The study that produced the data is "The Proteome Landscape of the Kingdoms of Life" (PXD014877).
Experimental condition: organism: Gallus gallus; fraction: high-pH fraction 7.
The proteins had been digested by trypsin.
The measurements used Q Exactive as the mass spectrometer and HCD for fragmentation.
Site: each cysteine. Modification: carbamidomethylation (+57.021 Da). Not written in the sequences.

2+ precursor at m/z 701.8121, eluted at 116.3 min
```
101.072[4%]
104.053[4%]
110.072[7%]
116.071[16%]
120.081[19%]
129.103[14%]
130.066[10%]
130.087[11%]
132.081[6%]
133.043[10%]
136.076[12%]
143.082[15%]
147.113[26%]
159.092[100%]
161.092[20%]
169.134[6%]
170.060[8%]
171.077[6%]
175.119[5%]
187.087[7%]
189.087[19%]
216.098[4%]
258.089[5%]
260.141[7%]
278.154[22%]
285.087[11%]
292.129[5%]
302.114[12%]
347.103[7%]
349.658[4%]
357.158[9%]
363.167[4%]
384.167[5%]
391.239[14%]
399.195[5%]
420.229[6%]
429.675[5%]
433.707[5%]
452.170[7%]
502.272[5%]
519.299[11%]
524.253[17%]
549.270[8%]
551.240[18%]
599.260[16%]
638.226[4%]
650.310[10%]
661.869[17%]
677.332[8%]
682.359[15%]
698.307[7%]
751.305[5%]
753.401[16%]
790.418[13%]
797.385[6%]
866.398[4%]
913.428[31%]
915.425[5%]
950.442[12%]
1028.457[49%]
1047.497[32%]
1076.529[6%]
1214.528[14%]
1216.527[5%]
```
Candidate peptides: {"STWDCAYQIMK": "99%"}
Modified residues: only the fixed ones | Backbone bonds with an ion: 9 of 10 | From protein: Citrate transport protein (SLC25A1, A0A8V0ZCP8) | Position in protein: 257-267 | Observed mass: 1401.610 Da | Order not shown by the fragments: S1-T2
Peak identities:
immonium Q	101.072
immonium M	104.053
y1-H2O+	129.103
y1-NH3+	130.087
immonium C(cam)	133.043
immonium Y	136.076
y1+	147.113
immonium W	159.092
a2+	161.092
b2-H2O+	171.077
b2+	189.087
y2-H2O+	260.141
y2+	278.154
internal YQ	292.129
internal WD	302.114
internal DCA	347.103
b3-H2O+	357.158
internal AYQ	363.167
y3+	391.239
y4-NH3+	502.272
y4+	519.299
y9-NH3++	599.260
y5+	682.359
y6+	753.401
y7+	913.428
y8+	1028.457
y9+	1214.528